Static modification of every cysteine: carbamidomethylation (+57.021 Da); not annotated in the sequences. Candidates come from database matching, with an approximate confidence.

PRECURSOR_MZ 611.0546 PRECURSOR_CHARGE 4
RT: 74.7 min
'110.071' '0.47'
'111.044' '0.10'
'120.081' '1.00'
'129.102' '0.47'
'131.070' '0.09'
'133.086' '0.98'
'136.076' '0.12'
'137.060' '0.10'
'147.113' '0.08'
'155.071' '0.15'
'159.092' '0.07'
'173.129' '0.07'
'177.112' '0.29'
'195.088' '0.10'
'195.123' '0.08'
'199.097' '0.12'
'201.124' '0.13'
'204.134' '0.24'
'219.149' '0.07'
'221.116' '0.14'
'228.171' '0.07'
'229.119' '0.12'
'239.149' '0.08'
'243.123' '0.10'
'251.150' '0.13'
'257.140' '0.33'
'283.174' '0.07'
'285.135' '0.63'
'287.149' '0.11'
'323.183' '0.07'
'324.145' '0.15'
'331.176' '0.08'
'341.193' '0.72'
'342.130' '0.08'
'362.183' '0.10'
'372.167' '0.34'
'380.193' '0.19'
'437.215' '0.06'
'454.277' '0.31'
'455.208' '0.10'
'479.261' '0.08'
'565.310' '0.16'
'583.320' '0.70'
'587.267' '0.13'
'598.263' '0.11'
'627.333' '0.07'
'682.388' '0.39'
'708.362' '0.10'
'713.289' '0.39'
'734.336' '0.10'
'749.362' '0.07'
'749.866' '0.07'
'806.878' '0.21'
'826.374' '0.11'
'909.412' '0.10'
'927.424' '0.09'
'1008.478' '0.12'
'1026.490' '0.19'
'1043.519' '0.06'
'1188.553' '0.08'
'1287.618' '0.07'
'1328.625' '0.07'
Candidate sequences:
#1 HFSPEDLTVKVQ[Deamidated]DDFVEIHGK (confidence 99%)
PTMs: deamidation on Q12 | Elemental formula: C110H165N27O36 | Calculated mass: 2440.1911 Da | Error: -0.7 ppm | Explained intensity: 73% | Bonds covered: 17 of 20 | Precursor neutral mass: 2440.189 Da
Fragment assignments: [(110.071, "imm. H"), (120.081, "imm. F"), (129.102, "y1-H2O"), (147.113, "y1"), (173.129, "int(TV-CO)"), (195.088, "int(HG)"), (201.124, "int(TV)"), (204.134, "y2"), (228.171, "int(VK)"), (229.119, "int(DL)"), (251.150, "int(IH)"), (257.140, "a2"), (285.135, "b2"), (323.183, "y3-H2O"), (341.193, "y3"), (342.130, "int(PED)"), (362.183, "int(EIH-H2O)"), (372.167, "b3"), (380.193, "int(EIH)"), (437.215, "int(EIHG)"), (454.277, "y4"), (455.208, "b8-H2O²⁺"), (479.261, "int(VEIH)"), (565.310, "y5-H2O"), (583.320, "y5"), (598.263, "b5"), (627.333, "b11²⁺"), (682.388, "y6"), (708.362, "y12²⁺"), (713.289, "b6"), (749.362, "b13²⁺"), (749.866, "b13²⁺ 13C"), (806.878, "b14²⁺"), (826.374, "b7"), (909.412, "b8-H2O"), (927.424, "b8"), (1008.478, "b9-H2O"), (1026.490, "b9"), (1188.553, "y10"), (1287.618, "y11")]

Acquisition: The sample originates from Homo sapiens. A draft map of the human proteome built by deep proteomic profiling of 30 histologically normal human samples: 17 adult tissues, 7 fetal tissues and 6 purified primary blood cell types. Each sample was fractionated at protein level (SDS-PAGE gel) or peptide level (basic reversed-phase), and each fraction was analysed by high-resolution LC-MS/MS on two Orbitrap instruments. Recorded for this sample: clinical group: histologically normal; time: adult; material: retina; extract: SDS-PAGE gel protein fractionation; method: gel fractionation, LTQ Orbitrap Elite; fraction: 20. The proteins had been digested by trypsin. Ion dissociation was performed by HCD.